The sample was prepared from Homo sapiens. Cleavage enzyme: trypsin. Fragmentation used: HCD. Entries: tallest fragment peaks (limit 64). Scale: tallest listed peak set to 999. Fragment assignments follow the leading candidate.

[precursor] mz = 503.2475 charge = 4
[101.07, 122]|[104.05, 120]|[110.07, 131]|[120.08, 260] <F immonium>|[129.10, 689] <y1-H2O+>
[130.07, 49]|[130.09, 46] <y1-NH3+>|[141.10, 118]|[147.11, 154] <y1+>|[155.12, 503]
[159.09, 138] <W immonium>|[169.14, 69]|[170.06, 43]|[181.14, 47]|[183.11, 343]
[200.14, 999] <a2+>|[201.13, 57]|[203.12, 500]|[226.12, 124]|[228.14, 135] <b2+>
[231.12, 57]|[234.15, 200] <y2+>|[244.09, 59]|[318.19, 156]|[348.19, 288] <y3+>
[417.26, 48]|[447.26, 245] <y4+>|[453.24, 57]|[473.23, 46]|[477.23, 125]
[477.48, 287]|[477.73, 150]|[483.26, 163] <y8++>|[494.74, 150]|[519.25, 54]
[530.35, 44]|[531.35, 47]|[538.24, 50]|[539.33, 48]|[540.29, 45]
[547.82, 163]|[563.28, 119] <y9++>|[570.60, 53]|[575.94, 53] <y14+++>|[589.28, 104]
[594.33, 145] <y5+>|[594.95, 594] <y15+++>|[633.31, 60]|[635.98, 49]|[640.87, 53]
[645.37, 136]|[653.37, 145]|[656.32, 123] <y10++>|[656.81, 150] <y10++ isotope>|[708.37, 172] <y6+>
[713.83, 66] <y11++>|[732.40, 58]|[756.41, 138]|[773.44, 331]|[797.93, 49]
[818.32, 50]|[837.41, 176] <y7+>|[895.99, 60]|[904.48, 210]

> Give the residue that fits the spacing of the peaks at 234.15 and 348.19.
A residue mass of 114.04, that of asparagine (N), matches the observed gap of 114.04.

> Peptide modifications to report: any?
Yes, it carries carbamidomethylation on C9.

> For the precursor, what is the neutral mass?
The m/z less the proton mass (1.00728), all multiplied by 4, is 2008.961 Da.

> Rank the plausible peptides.
NLGGNKDWC(+57.02)KENFVNSK (99%)